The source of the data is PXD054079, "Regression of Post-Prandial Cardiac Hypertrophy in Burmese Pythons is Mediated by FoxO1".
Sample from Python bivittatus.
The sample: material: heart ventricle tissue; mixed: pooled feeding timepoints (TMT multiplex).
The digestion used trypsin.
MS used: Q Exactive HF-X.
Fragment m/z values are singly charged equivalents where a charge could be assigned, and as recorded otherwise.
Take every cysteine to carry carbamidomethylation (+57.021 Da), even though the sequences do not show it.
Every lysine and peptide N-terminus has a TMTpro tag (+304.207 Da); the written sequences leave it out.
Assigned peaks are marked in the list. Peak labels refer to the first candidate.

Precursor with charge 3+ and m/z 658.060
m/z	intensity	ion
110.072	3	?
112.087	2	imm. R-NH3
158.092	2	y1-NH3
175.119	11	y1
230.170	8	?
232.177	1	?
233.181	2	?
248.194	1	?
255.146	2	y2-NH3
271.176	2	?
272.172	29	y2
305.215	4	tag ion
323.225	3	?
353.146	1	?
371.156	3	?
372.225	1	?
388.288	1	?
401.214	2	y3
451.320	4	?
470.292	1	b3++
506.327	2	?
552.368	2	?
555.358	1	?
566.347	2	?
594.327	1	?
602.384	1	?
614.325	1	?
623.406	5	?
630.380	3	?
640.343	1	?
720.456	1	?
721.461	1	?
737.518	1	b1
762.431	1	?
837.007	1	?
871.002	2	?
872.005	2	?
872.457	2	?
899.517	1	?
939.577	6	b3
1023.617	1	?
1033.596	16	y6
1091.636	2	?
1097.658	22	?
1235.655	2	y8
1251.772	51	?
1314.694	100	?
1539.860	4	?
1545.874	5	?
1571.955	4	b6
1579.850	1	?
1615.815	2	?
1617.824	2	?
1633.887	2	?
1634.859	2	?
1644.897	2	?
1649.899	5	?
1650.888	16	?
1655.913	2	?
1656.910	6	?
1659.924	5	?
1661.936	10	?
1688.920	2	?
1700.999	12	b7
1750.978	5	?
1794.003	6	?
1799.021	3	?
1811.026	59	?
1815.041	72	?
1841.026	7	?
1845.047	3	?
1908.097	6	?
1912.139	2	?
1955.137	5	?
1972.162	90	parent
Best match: KSDAKEEPR
Confidence: very likely, 90%
PTMs: only the fixed ones
Formula: C67[13C]21H149N17[15N]6O26
Matched intensity: 28%
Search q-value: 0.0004
Protein's organism: Python bivittatus
Order not shown by the fragments: S2-D3, A4-E6